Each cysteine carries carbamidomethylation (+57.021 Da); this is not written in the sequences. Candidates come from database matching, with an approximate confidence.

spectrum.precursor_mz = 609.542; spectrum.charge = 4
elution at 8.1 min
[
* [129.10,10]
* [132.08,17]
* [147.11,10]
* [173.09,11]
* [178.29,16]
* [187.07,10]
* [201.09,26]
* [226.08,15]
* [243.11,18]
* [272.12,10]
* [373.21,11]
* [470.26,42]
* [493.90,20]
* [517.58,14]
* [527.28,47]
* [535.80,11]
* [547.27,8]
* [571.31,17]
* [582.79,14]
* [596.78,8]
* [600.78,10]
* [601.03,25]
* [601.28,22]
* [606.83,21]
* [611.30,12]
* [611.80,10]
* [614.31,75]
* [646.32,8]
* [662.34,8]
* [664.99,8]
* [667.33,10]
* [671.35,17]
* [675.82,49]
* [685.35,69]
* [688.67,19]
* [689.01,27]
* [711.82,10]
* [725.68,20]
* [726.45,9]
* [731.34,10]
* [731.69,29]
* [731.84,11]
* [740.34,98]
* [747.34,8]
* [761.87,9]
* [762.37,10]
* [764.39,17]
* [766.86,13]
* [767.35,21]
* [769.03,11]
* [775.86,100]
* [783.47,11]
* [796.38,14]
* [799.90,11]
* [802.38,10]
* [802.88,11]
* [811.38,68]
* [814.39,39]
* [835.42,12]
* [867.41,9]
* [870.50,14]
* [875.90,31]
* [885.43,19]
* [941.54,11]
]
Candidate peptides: {"KKNQEAGHEAAGEEAAEASGPPEK": "90%"}
PTMs: none | Elemental formula: C100H159N31O40 | Calculated mass: 2434.1361 Da | Explained intensity: 66% | Neutral mass: 2434.139 Da
Peak labels:
129.10,b2++
147.11,y1+
173.09,internal EA-CO
187.07,internal GE
201.09,internal EA
243.11,internal NQ
272.12,internal EAA
373.21,y3+
470.26,y4+
493.90,b14+++
517.58,b15+++
527.28,y5+
547.27,b10++
582.79,b11++
611.30,b12++
614.31,y6+
675.82,b13++
685.35,y7+
731.34,b14-H2O++
731.84,b14-NH3++
740.34,b14++
766.86,b15-H2O++
767.35,b15-NH3++
775.86,b15++
796.38,y8-H2O+
802.38,b16-H2O++
802.88,b16-H2O++ M+1
811.38,b16++
814.39,y8+
875.90,b17++
885.43,y9+

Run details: The analysed material came from Mus musculus. Adult mouse testis lysate in nondenaturing buffer; IP with anti-SMG6, anti-SMG7 or rabbit IgG on Dynabeads Protein G; washed; nanoLC (C18, 30 min gradient) Orbitrap MS with HCD data-dependent acquisition. The sample: material: chromatoid body from testis; genotype: Smg6 germ-cell conditional knockout (Ngn3-Cre); extract: DDX4 immunoprecipitation (chromatoid body isolation). The protease used was trypsin. Spectra were recorded on LTQ Orbitrap Elite using HCD fragmentation.